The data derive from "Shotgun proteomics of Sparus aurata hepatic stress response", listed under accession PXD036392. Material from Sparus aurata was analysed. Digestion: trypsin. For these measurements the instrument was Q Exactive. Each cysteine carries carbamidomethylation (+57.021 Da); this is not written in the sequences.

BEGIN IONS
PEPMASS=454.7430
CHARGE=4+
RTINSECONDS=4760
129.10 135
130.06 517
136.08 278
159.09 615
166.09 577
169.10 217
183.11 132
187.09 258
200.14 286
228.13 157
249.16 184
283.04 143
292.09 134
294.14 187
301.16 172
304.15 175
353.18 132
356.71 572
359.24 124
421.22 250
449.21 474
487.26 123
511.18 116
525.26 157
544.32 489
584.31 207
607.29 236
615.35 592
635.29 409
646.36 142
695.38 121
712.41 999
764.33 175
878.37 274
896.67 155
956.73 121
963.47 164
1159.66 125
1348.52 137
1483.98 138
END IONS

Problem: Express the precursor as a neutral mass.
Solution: The neutral mass is 1814.943 Da, from (m/z − 1.00728) × 4.

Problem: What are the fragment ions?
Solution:
544.32	y5
615.35	y6
712.41	y7
356.71	y7^2+
449.21	b3
635.29	b4
764.33	b5
878.37	b6
129.10	y1-H2O
695.38	y7-NH3
421.22	a3
607.29	a4
169.10	internal-PA
200.14	internal-NL-CO
228.13	internal-NL
301.16	internal-SGR
136.08	immonium Y
159.09	immonium W

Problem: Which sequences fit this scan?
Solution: REYWENLLPASGRPK (confident)